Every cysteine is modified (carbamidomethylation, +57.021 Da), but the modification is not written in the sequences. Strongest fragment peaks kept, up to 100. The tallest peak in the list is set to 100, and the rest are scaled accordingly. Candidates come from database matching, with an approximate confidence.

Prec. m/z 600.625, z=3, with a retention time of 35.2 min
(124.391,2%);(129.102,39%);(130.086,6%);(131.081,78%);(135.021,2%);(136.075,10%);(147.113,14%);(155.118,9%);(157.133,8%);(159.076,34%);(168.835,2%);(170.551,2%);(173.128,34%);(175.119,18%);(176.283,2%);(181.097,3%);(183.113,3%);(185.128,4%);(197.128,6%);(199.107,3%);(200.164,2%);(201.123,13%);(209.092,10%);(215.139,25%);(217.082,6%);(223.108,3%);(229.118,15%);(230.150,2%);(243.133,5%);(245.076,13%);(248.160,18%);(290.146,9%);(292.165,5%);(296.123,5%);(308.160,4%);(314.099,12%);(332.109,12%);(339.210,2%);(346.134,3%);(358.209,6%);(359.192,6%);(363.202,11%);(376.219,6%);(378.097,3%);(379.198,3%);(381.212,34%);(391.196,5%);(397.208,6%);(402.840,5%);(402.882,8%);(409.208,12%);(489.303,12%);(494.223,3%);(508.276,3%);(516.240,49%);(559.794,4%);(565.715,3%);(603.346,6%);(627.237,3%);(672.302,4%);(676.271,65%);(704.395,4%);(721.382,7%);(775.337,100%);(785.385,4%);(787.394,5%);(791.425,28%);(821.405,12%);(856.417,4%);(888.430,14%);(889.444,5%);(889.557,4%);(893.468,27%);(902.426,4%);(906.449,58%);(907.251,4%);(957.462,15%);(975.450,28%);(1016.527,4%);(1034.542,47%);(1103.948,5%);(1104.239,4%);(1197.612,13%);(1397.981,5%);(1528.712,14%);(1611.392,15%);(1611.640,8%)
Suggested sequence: SALDESYKDSTNLQTK 99%
Elemental formula: C75H122N20O31
Explained intensity: 41%
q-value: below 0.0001
Protein: Spectrin alpha chain (A0A5K4F8H0)
Location: 597-612
Organism: Schistosoma mansoni
Neutral mass: 1798.853 Da
Peaks accounted for:
y1	147.113
y2	248.160
y3	376.219
y4	489.303
y5	603.346
y6	704.395
y7	791.425
y8	906.449
y9	1034.542
y10	1197.612
y13	1528.712
y14^2+	821.405
b2	159.076
y1-H2O	129.102
y1-NH3	130.086
y2-H2O	230.150
y3-H2O	358.209
y3-NH3	359.192
y8-H2O	888.430
y9-H2O	1016.527
a2	131.081
int DES-H2O	314.099
int DES	332.109
int SYK	379.198
int SYKD	494.223
Y immonium	136.075
Another precursor seems to contribute: EPSIVCPEDR [z=2] - y1 175.119, y2 290.146, y4 516.240, y5 676.271, y6 775.337, y8 975.450

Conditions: Origin (species): Schistosoma mansoni. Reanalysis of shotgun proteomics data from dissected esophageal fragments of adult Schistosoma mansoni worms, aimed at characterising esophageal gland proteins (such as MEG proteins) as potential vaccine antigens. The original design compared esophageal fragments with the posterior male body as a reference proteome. Sample conditions: material: esophageal fragment of adult worm; time: adult, 45 days after mouse infection. Proteolysis: trypsin. MS used: Q Exactive HF.